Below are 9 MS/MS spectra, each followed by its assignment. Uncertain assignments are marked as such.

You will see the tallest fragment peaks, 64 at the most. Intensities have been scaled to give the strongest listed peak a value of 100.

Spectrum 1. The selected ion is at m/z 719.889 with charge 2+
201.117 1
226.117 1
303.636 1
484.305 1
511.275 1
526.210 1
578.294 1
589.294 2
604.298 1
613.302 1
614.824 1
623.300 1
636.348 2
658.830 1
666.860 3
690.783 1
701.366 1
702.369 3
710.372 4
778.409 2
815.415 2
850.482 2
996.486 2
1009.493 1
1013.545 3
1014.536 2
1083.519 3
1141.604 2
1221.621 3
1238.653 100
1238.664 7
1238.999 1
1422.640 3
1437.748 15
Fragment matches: 636.348 -> y6, 850.482 -> y7 +K(hib), 1013.545 -> y8 +Y, 1141.604 -> y9 +Q, 1238.653 -> y10 +P, 589.294 -> b5, 1221.621 -> y10-NH3, 226.117 -> int PQ
Assignment: TVPQYK(hib)YAAGVR
Confidence: toss-up, 40%
Alternative assignments: anything else [toss-up, 60%]
Observed mass: 1437.763 Da

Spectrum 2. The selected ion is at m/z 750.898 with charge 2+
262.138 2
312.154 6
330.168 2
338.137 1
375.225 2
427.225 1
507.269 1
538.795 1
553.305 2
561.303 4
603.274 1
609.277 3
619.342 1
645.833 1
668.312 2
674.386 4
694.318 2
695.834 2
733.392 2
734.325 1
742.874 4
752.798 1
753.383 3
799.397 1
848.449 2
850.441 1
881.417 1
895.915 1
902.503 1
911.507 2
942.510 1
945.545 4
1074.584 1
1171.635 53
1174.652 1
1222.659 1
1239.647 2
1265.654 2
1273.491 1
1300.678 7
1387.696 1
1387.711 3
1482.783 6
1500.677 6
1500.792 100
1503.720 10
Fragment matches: 262.138 -> y2 +DK, 375.225 -> y3 +I, 561.303 -> y4 +W, 674.386 -> y5 +I, 945.545 -> y7 +GK(hib), 1074.584 -> y8 +E, 1171.635 -> y9 +P, 1300.678 -> y10 +E, 1387.711 -> y11 +S, 330.168 -> b3 +LSE, 427.225 -> b4 +P, 1239.647 -> b10, 312.154 -> b3-H2O, 1500.792 -> precursor
Assignment: LSEPEGK(hib)IWIDK
Confidence: very likely, 90%
Chemical formula: C69H109N15O22
Observed mass: 1499.781 Da

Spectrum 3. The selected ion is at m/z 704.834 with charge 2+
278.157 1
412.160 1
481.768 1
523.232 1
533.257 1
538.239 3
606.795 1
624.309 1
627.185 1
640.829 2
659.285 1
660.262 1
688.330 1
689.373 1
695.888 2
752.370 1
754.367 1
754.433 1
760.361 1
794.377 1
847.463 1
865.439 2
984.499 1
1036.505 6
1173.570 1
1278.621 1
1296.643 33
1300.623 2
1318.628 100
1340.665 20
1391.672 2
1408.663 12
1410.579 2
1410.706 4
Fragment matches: 278.157 -> y2 +MK, 538.239 -> y4 +EM, 752.370 -> y5 +K(hib), 865.439 -> y6 +L, 1036.505 -> y8 +GN, 412.160 -> b4-H2O, 1408.663 -> precursor
Assignment: EGWGNLK(hib)EMMK
Confidence: toss-up, 40%
Alternative assignments: anything else [toss-up, 60%]
Observed mass: 1407.653 Da

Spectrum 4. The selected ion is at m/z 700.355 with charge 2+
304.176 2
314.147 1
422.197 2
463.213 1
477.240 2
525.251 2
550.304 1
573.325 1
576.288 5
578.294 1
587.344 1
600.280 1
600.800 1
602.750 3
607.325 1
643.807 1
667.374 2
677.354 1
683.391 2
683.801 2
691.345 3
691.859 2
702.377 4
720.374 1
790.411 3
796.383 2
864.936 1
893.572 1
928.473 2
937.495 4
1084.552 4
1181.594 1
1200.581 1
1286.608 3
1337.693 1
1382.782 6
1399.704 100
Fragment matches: 576.288 -> y4, 790.411 -> y5 +K(hib), 937.495 -> y6 +F, 1084.552 -> y7 +F, 600.280 -> y8²⁺ +D, 1286.608 -> y9 +S, 643.807 -> y9²⁺, 463.213 -> b4, 1181.594 -> y8-H2O, 691.345 -> precursor-H2O²⁺
Assignment: LSDFFK(hib)THYR
Confidence: toss-up, 40%
Alternative assignments: anything else [toss-up, 60%]
Observed mass: 1398.695 Da

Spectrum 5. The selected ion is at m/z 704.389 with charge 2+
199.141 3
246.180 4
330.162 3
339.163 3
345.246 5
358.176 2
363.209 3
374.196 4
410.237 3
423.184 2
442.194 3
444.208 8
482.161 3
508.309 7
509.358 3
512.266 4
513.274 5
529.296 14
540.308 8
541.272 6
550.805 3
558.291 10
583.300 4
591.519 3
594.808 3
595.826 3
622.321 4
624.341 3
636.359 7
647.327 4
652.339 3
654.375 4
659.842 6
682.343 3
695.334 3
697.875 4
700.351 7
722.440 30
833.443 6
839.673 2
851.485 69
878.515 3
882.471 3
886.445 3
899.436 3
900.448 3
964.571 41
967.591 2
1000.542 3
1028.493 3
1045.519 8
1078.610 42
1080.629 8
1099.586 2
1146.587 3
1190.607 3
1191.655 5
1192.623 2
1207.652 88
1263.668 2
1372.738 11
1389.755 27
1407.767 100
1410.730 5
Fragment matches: 246.180 -> y2 +VK, 345.246 -> y3 +V, 508.309 -> y4 +Y, 722.440 -> y5 +K(hib), 851.485 -> y6 +E, 964.571 -> y7 +L, 1078.610 -> y8 +N, 1207.652 -> y9 +E, 330.162 -> b3 +TVE, 444.208 -> b4 +N, 1190.607 -> y9-NH3, 595.826 -> y9-NH3²⁺, 1045.519 -> b8-H2O, 622.321 -> b10-H2O²⁺, 1407.767 -> precursor, 199.141 -> int VV
Assignment: TVENLEK(hib)YVVK
Confidence: very likely, 90%
Chemical formula: C64H106N14O21
Observed mass: 1406.763 Da

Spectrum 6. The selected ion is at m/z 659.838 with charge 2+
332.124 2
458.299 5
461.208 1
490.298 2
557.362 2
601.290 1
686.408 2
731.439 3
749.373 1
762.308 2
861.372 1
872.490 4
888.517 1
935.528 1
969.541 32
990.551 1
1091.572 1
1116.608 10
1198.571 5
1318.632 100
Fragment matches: 458.299 -> y3 +PK(hib)K, 557.362 -> y4 +V, 686.408 -> y5 +E, 872.490 -> y6 +W, 969.541 -> y7 +P, 1116.608 -> y8 +F, 762.308 -> b6, 861.372 -> b7 +V, 332.124 -> b3-H2O
Assignment: DSFPWEVPK(hib)K
Confidence: very likely, 85%
Alternative assignments: anything else [long shot, 15%]
Chemical formula: C63H91N13O18
Observed mass: 1317.661 Da

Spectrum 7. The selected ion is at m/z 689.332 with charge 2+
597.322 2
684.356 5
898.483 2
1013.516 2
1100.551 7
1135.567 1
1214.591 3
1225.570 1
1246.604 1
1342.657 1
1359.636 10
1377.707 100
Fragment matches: 597.322 -> y5, 684.356 -> y6 +S, 898.483 -> y7 +K(hib), 1013.516 -> y8 +D, 1100.551 -> y9 +S, 1214.591 -> y10 +N
Assignment: YNSDK(hib)SSTYVK
Confidence: toss-up, 40%
Alternative assignments: anything else [toss-up, 60%]
Observed mass: 1376.649 Da

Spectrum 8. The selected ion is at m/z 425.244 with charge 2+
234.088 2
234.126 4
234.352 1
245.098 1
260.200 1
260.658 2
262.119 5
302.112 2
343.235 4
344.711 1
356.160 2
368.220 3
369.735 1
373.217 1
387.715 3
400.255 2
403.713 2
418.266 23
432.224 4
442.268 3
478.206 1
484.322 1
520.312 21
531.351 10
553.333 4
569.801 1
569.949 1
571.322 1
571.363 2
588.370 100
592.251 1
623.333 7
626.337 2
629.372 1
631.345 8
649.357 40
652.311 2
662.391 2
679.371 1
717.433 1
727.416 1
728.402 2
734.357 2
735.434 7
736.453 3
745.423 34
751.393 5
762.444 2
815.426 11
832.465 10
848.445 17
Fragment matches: 418.266 -> y3 +GK(hib)K, 531.351 -> y4 +L, 588.370 -> y5 +G, 735.434 -> y6 +F, 368.220 -> y6²⁺, 262.119 -> b2 +NF, 432.224 -> b4 +GL, 343.235 -> y2-H2O, 400.255 -> y3-H2O, 302.112 -> b3-NH3, 234.126 -> a2, 442.268 -> int GLGK(hib)
Assignment: NFGLGK(hib)K
Confidence: likely, 65%
Alternative assignments: NFGLGKK(hib) [long shot, 20%]
Too few site-determining ions to place the modification firmly.
Observed mass: 848.473 Da

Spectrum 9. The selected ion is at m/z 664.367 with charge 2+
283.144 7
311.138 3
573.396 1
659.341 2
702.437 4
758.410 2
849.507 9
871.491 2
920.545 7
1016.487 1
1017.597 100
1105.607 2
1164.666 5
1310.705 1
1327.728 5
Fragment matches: 573.396 -> y4, 702.437 -> y5 +E, 849.507 -> y6 +F, 920.545 -> y7 +A, 1017.597 -> y8 +P, 1164.666 -> y9 +F, 311.138 -> b2 +YF, 283.144 -> a2, 1327.728 -> precursor, 659.341 -> int PAFEK(hib), 758.410 -> int PAFEK(hib)V
Assignment: YFPAFEK(hib)VLK
Confidence: very likely, 85%
Alternative assignments: anything else [long shot, 15%]
Chemical formula: C67H98N12O16
Observed mass: 1326.719 Da

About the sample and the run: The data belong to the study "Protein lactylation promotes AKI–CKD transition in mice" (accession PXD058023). Taxonomy: Mus musculus. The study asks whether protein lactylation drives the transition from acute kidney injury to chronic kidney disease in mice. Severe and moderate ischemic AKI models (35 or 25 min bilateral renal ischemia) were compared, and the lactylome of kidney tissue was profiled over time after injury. Digestion protease: trypsin. Recorded on timsTOF Pro. Processing: isotope clusters collapsed and converted to charge 1; other peaks left as measured.